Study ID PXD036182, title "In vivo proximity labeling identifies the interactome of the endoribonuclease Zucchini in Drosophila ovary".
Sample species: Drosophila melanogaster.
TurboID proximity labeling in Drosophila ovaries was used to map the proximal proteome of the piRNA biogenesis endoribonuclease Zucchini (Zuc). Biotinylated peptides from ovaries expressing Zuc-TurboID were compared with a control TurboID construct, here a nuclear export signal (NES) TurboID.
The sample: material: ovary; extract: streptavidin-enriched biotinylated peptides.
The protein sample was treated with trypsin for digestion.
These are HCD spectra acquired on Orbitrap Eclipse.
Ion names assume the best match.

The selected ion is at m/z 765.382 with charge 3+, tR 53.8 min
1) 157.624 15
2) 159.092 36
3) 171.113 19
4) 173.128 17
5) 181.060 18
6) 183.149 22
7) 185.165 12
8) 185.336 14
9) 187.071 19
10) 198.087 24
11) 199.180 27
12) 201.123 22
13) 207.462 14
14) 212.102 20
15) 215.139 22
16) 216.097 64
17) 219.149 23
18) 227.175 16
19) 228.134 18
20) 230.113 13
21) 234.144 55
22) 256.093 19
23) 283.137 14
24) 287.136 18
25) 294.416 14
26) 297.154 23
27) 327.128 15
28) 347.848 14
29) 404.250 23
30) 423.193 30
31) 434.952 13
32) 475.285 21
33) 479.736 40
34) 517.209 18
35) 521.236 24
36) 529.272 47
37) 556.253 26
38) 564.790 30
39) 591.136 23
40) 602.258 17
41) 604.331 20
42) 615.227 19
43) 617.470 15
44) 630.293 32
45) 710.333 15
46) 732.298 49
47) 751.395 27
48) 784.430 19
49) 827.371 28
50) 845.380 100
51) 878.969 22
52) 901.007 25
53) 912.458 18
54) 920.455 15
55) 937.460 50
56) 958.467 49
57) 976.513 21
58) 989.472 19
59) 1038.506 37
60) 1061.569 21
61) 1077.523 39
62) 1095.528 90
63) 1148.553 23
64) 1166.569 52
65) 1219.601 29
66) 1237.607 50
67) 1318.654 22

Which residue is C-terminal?
K (lysine).

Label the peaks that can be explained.
234.144: y2 +SK | 404.250: y4 +GI | 475.285: y5 +A | 604.331: y6 +E | 751.395: y7 +F | 937.460: y9 +GE | 1038.506: y10 +T | 1095.528: y11 +G | 1166.569: y12 +A | 1237.607: y13 +A | 216.097: b2 +SQ | 287.136: b3 +A | 732.298: b7 | 845.380: b8 +L | 958.467: b9 +I | 1077.523: y11-18 | 1148.553: y12-18 | 1219.601: y13-18 | 1318.654: y14-18 | 198.087: b2-18 | 827.371: b8-18 | 171.113: int AV | 173.128: int IS-28 | 187.071: int AD | 199.180: int LI-28 | 201.123: int IS | 212.102: int AGT-18 | 227.175: int LI | 230.113: int AGT

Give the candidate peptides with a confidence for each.
SQADC(cam)AVLIVAAGTGEFEAGISK, 99%

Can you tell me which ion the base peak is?
It is b8 at m/z 845.380: the first 8 residues (SQADCAVL), charge 1+.

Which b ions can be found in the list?
b2, b3, b7, b8 and b9.

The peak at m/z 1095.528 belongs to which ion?
The peak at m/z 1095.528 is the ion y11, which here means the last 11 residues (GTGEFEAGISK), charge 1+.

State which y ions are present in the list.
y2, y4, y5, y6, y7, y9, y10, y11, y12 and y13.